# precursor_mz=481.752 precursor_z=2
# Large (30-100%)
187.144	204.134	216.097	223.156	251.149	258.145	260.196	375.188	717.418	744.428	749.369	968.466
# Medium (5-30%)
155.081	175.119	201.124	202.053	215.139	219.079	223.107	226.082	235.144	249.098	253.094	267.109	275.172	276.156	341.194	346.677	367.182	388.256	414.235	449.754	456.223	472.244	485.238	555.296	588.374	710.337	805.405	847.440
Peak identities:
| m/z | ion |
|---|---|
| 155.081 | b2-CH4SO |
| 219.079 | b2 |
| 260.196 | y2 |
| 449.754 | p-CH4SO^2+ |
| 744.428 | y7 |
First choice: AM[Oxidation]AEQGVLK
How sure: fairly high
Close rivals: n/a
PTMs: oxidation on M2 | Chemical formula: C40H71N11O14S | Monoisotopic mass: 961.4903 Da | Intensity explained: 17% | Backbone bonds with an ion: 2 of 8 | Organism: Aquifex aeolicus | Observed mass: 961.489 Da

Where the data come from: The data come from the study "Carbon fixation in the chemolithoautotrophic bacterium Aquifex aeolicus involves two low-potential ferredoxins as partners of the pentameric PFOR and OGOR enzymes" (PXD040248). Sample origin: Aquifex aeolicus. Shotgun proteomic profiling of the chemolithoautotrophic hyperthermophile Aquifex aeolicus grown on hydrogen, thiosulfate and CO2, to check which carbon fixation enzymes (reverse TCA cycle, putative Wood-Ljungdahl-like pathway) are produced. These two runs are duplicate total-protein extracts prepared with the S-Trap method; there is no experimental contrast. Sample details: strain: VF5; material: cells; medium: SME mineral medium with thiosulfate under H2/CO2; time: late exponential phase; extract: total protein extract (5% SDS), S-Trap digestion. Proteolytic enzyme: trypsin. Measured on Q Exactive (HCD).